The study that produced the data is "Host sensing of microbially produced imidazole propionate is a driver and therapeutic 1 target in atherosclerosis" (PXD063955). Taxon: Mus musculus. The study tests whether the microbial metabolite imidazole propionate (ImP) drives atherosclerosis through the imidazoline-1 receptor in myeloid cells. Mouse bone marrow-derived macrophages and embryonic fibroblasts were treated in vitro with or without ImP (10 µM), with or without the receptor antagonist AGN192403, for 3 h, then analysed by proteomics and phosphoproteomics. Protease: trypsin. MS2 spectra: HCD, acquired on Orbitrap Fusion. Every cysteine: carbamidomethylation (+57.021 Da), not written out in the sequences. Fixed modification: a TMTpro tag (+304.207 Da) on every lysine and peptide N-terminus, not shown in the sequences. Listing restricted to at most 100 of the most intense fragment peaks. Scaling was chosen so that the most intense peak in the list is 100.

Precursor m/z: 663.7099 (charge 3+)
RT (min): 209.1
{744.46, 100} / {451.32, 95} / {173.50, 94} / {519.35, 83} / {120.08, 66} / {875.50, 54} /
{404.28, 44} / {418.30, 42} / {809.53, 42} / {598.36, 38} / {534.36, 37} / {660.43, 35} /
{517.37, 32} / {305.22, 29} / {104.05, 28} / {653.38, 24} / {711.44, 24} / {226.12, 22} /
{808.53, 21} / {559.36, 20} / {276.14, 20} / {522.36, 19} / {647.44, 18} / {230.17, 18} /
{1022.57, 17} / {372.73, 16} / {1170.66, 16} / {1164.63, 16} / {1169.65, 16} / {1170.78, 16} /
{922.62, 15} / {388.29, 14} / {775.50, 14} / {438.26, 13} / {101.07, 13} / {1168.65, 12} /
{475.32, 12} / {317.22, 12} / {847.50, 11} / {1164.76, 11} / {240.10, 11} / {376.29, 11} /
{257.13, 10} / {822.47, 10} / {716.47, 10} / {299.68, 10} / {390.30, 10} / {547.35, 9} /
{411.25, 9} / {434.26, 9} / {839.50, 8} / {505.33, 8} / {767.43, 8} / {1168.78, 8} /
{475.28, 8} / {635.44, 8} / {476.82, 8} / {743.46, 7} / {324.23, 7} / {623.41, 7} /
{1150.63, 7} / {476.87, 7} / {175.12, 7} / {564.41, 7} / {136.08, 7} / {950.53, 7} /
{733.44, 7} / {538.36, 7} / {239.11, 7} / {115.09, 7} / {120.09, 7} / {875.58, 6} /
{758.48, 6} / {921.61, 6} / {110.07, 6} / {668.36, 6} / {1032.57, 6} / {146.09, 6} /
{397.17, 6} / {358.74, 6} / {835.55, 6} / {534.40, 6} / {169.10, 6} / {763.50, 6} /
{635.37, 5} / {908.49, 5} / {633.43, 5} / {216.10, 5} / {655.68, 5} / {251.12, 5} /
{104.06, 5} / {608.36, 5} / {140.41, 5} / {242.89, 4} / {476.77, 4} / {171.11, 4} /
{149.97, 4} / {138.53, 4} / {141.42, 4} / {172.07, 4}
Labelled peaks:
  101.07 imm Q
  104.05 imm M
  120.08 imm F
  299.68 y2^2+
  305.22 whole tag
  390.30 a1
  418.30 b1
  451.32 y1
  519.35 b2
  534.36 y2-64
  598.36 y2
  647.44 y3-64
  711.44 y3
  716.47 a4
  744.46 b4
  775.50 y4-64
  822.47 y4-17
  839.50 y4
  847.50 a5
  875.50 b5
  950.53 y5-17
  1022.57 b6
  1150.63 b7
Peptide: LTPQMFQQLM(ox)K
Confidence: 99%
Mods: oxidation on M10
Error: -0.3 ppm
Explained intensity: 45%
Bonds covered: 9 of 10
Taxon: Mus musculus
Measured neutral mass: 1988.108 Da